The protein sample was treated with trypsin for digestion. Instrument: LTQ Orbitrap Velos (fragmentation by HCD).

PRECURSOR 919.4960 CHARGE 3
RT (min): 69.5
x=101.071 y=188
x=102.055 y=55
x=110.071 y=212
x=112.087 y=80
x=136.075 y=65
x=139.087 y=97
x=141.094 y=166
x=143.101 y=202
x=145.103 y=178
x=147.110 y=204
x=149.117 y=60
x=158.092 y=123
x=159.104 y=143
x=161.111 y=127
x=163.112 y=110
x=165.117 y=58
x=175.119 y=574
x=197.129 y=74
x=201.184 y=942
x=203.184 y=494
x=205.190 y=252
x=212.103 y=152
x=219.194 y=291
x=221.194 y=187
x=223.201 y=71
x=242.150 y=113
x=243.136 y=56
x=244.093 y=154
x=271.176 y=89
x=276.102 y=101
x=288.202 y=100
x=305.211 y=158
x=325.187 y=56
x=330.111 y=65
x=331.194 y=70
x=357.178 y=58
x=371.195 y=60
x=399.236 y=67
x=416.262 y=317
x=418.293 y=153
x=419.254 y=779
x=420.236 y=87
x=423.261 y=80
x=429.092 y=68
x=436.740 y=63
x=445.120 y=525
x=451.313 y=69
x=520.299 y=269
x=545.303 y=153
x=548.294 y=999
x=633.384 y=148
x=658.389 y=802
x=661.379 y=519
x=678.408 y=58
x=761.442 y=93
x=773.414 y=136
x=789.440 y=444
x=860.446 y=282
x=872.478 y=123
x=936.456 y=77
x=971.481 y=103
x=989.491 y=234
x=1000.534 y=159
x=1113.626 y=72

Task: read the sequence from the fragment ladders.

The precursor m/z of 919.4960 at charge 3+ translates to a neutral mass of 2755.466 Da.

y ladder (C-terminus first), start = water + proton (19.018):
y1 175.119: +156.101 = R
y2 288.202: +113.083 = L/I
y3 416.262: +128.060 = Q
y4 545.303: +129.041 = E
y5 658.389: +113.086 = L/I
y6 773.414: +115.025 = D
y7 860.446: +87.032 = S
y8 989.491: +129.045 = E
Final y -> MH+: 1766.98 = a gap, left open

b ions in order from the N-terminus, measured from a proton (1.007):
b1 419.254: +418.247 = N with the terminal +304.21
b2 548.294: +129.040 = E
b3 661.379: +113.085 = L/I
b4 789.440: +128.061 = Q

The complement of y 989.491 lies 978.55 from b 789.440: a gap, left open

Putting the steps together: (itraq8)-NELQ<gap 978.55>ESDLEQLR. This is not a full sequence. Read L as L or I.

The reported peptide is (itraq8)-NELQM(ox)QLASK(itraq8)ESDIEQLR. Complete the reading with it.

- M(ox)QLASK(itraq8): calculated 978.548, observed 978.55
The peptide's calculated mass is 2755.464 Da.

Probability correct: 0.99
Assignments:
548.294	b2
658.389	y5
419.254	b1
175.119	y1
661.379	b3
789.440	b4
416.262	y3
860.446	y7
520.299	a2
989.491	y8
101.071	Imm-Q
1000.534	b6-CH4SO
305.211	tag ion
545.303	y4
633.384	a3
773.414	y6
158.092	y1-NH3
872.478	b5-CH4SO
242.150	internal LQ
971.481	y8-H2O
276.102	internal QM(ox)
288.202	y2
761.442	a4
271.176	y2-NH3
112.087	Imm-R-NH3
1113.626	b7-CH4SO
399.236	y3-NH3
371.195	internal ELQ
243.136	internal EL
102.055	Imm-E